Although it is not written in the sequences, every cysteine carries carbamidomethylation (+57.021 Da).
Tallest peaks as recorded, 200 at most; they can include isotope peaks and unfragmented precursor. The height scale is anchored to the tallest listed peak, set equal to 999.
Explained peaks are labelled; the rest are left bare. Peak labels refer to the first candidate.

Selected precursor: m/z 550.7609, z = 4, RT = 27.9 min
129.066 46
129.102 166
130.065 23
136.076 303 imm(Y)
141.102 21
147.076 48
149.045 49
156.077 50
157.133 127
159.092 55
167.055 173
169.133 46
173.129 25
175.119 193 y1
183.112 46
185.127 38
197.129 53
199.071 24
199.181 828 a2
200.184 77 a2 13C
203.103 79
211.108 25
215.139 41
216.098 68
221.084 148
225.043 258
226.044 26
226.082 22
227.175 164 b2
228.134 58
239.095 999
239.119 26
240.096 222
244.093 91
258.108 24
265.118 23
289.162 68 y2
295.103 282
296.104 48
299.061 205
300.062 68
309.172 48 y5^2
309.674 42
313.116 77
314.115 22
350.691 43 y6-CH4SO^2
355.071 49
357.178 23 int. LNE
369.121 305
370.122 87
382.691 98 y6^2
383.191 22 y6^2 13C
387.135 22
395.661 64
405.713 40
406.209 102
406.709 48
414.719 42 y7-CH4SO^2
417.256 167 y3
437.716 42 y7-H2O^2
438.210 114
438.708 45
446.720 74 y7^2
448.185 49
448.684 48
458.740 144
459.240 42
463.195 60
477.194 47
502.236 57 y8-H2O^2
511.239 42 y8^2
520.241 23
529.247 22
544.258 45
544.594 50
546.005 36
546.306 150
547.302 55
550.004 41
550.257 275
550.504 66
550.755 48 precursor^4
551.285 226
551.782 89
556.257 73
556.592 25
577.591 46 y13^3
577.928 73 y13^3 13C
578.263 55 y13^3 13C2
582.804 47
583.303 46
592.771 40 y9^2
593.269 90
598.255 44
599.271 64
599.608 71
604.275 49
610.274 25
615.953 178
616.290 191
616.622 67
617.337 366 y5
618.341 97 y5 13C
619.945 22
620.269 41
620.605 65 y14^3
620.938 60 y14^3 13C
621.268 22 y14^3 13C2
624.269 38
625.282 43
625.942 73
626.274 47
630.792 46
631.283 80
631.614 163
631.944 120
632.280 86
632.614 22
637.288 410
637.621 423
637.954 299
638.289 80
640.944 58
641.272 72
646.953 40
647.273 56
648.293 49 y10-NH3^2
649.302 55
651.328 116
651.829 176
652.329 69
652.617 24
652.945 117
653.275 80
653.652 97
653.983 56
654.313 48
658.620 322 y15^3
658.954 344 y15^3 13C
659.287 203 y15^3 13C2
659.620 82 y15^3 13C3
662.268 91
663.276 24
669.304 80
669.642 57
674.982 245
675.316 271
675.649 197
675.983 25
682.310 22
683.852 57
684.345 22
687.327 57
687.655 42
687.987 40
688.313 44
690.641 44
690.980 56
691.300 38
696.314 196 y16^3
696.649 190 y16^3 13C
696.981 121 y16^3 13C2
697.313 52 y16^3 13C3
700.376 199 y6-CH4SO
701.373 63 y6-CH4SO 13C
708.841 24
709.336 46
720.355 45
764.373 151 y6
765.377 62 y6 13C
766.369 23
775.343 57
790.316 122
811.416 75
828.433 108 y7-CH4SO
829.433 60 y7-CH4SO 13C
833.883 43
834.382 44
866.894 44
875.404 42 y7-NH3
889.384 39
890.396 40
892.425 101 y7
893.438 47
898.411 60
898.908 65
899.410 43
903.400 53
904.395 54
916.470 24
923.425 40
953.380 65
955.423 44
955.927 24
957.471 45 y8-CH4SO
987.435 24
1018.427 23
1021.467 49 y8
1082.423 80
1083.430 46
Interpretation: ILNEM(ox)RDQYEQM(ox)AEKNR [99%]
Modifications: oxidation on M5 and oxidation on M12
Theoretical neutral mass: 2199.0049 Da
Error: +4.4 ppm
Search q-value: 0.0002
Source protein: Keratin, type I cytoskeletal 16 (KRT16, P08779)
Protein's organism: Homo sapiens
Order not shown by the fragments: M5-Q8, A13-E14

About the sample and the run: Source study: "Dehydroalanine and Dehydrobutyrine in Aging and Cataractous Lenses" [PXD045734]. Derived from Homo sapiens. Lens regions homogenized and split into water-soluble, urea-soluble and urea-insoluble fractions; reduced, alkylated, trypsin-digested, STAGE-tip cleaned; nanoLC C18 90-min gradient, Q Exactive Plus, data-dependent HCD MS/MS. Recorded for this sample: material: lens fiber cells; extract: urea-insoluble fraction; lens region: cortex. Digestion: trypsin. Acquired with HCD fragmentation.